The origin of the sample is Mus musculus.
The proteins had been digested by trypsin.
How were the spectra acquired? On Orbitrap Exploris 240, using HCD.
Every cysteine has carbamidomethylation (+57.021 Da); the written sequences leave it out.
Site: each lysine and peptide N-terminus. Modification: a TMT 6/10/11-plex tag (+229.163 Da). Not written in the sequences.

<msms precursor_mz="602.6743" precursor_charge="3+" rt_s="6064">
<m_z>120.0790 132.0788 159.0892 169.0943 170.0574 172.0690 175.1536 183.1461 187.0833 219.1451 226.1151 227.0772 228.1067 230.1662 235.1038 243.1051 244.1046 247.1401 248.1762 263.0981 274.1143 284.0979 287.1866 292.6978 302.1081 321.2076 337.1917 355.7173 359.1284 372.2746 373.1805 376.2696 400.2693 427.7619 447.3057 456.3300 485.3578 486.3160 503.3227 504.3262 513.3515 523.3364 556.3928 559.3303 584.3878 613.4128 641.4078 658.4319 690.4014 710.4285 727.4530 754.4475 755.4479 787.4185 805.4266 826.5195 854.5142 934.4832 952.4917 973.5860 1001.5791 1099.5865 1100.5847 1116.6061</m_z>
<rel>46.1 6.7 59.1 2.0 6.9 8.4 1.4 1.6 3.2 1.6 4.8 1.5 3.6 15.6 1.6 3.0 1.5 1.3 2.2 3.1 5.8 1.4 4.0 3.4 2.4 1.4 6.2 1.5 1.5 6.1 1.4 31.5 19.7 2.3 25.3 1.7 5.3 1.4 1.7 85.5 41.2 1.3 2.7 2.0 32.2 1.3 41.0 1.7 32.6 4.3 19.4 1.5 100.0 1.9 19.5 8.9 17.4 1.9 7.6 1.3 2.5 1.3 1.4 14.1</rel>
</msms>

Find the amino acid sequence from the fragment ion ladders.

Taking the precursor at m/z 602.6743 with its charge of 3+, we get a neutral mass of 1805.001 Da.

y ladder (C-terminus first), start = water + proton (19.018):
y1 376.2696: +357.2518 = K(+229.16)
y2 447.3057: +71.0361 = A
y3 504.3262: +57.0205 = G
y4 690.4014: +186.0752 = W
y5 805.4266: +115.0252 = D
y6 952.4917: +147.0651 = F
Spacing between the final y ion and MH+: 853.52 = an unread stretch

b series, read from the N-terminus, beginning at a proton (1.007):
b1 287.1866: +286.1793 = G with the terminal +229.16
b2 400.2693: +113.0827 = L/I
b3 513.3515: +113.0822 = L/I
b4 584.3878: +71.0363 = A
b5 641.4078: +57.0200 = G
b6 755.4479: +114.0401 = N
b7 854.5142: +99.0663 = V
b8 1001.5791: +147.0649 = F
b9 1116.6061: +115.0270 = D

So the match is GLLAGNVFDWGAK, and its mass works out to 1805.024 Da. The steps do not tell L from I, so the letters chosen there are not shown by the ladders.

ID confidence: 99%
Interpreted peaks:
120.08 Imm-F
159.09 Imm-W
172.07 internal GN
219.15 internal VF-28
230.17 whole tag
235.10 internal FD-28
243.11 internal AGN
244.10 internal WG
247.14 internal VF
263.10 internal FD
274.11 internal DW-28
287.19 b1
302.11 internal DW
337.19 y4-17^2+
359.13 internal DWG
372.27 a2
376.27 y1
400.27 b2
447.31 y2
485.36 a3
486.32 y3-18
504.33 y3
513.35 b3
556.39 a4
584.39 b4
613.41 a5
641.41 b5
690.40 y4
727.45 a6
755.45 b6
787.42 y5-18
805.43 y5
826.52 a7
854.51 b7
934.48 y6-18
952.49 y6
973.59 a8
1001.58 b8
1099.59 b9-17
1100.58 b9-17 isotope
1116.61 b9